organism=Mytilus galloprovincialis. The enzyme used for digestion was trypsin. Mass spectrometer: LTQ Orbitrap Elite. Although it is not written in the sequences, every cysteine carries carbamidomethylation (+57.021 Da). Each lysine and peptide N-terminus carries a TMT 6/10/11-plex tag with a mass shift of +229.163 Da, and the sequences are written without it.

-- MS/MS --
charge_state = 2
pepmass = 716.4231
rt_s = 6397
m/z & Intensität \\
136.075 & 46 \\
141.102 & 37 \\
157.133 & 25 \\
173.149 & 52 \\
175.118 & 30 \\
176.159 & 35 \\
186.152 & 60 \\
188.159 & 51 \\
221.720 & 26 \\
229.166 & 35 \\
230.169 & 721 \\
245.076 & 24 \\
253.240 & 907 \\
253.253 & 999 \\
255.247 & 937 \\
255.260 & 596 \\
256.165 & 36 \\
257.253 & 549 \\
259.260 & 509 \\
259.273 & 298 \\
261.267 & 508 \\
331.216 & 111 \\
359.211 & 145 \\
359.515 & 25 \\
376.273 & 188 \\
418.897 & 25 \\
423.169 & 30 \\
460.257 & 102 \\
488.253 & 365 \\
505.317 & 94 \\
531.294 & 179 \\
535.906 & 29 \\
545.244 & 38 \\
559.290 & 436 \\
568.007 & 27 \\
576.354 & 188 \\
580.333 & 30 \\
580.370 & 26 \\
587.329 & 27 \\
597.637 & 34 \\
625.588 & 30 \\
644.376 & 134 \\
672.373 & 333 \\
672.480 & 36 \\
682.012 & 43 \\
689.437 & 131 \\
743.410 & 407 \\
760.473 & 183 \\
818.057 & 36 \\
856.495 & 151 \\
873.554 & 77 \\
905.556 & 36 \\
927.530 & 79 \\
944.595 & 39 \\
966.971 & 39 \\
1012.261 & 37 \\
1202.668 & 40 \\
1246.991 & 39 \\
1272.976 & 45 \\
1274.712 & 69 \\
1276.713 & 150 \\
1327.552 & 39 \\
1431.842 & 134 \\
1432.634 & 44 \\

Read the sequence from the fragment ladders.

The neutral mass calculated from the precursor m/z 716.4231 and charge 2+ is 1430.832 Da.

The y ladder begins at 19.018 (water plus a proton) and is read from the C-terminus:
y1 376.273: +357.255 = K(+229.16)
y2 505.317: +129.044 = E
y3 576.354: +71.037 = A
y4 689.437: +113.083 = L/I
y5 760.473: +71.036 = A
y6 873.554: +113.081 = L/I
y7 944.595: +71.041 = A
Last y -> MH+ (whole peptide): 487.24 = maybe E + E, after taking off the terminal +229.16

b ladder from the N-terminus, baseline proton = 1.007:
b1 359.211: +358.204 = E with the terminal +229.16
b2 488.253: +129.042 = E
b3 559.290: +71.037 = A
b4 672.373: +113.083 = L/I
b5 743.410: +71.037 = A
b6 856.495: +113.085 = L/I
b7 927.530: +71.035 = A
Step from the last b ion to MH+ less water: 486.30 = tentatively E + K(+229.16), order unknown

Record: peptide EEAIALAEK, matched; mass 1430.839 Da, calculated. Note that the steps do not separate L from I.

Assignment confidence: firm, 99%
Peaks accounted for: 230.169 cleaved tag | 559.290 b3 | 743.410 b5 | 488.253 b2 | 672.373 b4 | 376.273 y1 | 576.354 y3 | 760.473 y5 | 531.294 a3 | 856.495 b6 | 359.211 b1 | 1431.842 parent | 644.376 a4 | 689.437 y4 | 331.216 a1 | 460.257 a2 | 505.317 y2 | 927.530 b7 | 873.554 y6 | 944.595 y7 | 256.165 internal AIA